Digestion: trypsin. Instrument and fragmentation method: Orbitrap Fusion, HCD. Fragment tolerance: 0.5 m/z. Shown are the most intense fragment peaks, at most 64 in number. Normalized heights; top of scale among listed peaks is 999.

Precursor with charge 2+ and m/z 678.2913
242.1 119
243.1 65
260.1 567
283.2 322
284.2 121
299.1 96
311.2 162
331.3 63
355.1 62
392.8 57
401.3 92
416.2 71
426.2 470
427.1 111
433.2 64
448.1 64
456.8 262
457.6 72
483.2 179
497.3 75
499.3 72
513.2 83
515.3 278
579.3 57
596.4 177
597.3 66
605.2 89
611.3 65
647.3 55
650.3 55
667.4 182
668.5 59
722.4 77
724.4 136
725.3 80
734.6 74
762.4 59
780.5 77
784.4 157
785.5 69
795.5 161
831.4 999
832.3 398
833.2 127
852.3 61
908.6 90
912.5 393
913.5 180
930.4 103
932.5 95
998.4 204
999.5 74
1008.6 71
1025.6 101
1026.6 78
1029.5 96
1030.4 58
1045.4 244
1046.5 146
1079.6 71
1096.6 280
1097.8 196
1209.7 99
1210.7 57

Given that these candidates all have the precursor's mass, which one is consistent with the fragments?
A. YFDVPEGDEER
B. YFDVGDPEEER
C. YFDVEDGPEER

YFDVPEGDEER, choice A. Matched ions (b and y): 10 for A, 8 for B and 8 for C.

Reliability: 99%
Peak assignments: y3 at 433.2; y5 at 605.2; y7 at 831.4; y8 at 930.4; y9 at 1045.4; b2 at 311.2; b3 at 426.2; a2 at 283.2; a4 at 497.3; b3 isotope at 427.1; y7 isotope at 832.3; y9 isotope at 1046.5